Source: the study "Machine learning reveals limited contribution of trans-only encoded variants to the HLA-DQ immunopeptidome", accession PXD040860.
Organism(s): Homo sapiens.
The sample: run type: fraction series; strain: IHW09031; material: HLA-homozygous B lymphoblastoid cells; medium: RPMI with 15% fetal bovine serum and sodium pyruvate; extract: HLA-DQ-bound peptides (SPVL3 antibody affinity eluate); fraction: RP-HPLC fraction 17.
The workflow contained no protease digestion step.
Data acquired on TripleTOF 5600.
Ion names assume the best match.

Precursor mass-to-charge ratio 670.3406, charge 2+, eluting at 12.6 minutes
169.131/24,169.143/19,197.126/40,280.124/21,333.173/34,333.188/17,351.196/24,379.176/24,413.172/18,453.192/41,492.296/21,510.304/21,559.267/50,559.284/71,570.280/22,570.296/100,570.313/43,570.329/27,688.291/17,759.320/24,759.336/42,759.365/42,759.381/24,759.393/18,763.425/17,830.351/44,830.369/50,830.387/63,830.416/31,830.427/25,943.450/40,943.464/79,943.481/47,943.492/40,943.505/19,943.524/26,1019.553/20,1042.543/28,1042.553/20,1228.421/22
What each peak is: 570.296 -> y11^2+, 830.387 -> y8, 559.267 -> y5, 943.481 -> y9, 759.365 -> y7, 333.173 -> y3, 1042.543 -> y10, 280.124 -> b3-H2O, 510.304 -> b5, 492.296 -> b5-H2O, 413.172 -> internal PEAD, 688.291 -> y6, 763.425 -> b8-H2O
Peptide matches:
* EAPVLAAEPEADK: 99%
Chemical formula: C58H94N14O22
Error: -0.0 ppm
Explained intensity: 35%
Cleavages seen: 8 of 12
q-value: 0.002
From protein: Thioredoxin domain-containing protein 5 (TXNDC5, Q8NBS9)
Location: 309-321
Measured neutral mass: 1338.667 Da